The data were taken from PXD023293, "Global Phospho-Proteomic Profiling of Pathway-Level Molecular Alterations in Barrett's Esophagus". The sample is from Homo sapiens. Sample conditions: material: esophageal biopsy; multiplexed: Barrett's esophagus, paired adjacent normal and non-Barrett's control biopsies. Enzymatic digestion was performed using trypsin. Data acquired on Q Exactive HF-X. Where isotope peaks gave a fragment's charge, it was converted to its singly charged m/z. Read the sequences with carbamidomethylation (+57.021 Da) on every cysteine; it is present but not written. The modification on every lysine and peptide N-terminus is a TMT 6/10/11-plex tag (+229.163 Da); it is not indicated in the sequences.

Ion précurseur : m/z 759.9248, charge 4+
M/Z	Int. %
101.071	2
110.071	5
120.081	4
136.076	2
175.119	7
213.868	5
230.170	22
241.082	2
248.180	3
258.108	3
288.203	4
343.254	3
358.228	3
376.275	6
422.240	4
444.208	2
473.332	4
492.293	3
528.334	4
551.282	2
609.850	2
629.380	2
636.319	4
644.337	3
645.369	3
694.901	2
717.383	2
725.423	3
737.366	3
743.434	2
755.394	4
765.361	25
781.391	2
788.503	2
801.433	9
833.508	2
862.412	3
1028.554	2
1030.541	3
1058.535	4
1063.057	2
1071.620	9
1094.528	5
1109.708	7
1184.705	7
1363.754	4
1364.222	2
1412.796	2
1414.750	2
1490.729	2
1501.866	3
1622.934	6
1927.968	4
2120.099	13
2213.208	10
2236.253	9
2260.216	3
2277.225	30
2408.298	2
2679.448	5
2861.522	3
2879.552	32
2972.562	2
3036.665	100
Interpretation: QATVGDINTERPGMLDFTGKAK [strong]
Modified residues: only the fixed ones; Chemical formula: C124[13C]12H225N32[15N]3O40S; Intensity explained: 43%; Backbone bonds with an ion: 7 of 21; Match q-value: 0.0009; Species: Homo sapiens; Precursor neutral mass: 3035.670 Da
Explained peaks:
| m/z | ion |
|---|---|
| 101.071 | Q immonium |
| 120.081 | F immonium |
| 230.170 | intact tag |
| 358.228 | b1 |
| 376.275 | y1 |
| 629.380 | b4 |
| 801.433 | b6 |
| 1028.554 | b8 |
| 1109.708 | y6 |
| 1414.750 | b11 |
| 1622.934 | y11 |
| 1927.968 | b16 |
| 2236.253 | y16 |
| 2408.298 | y18 |
| 2679.448 | y21 |
| 3036.665 | precursor |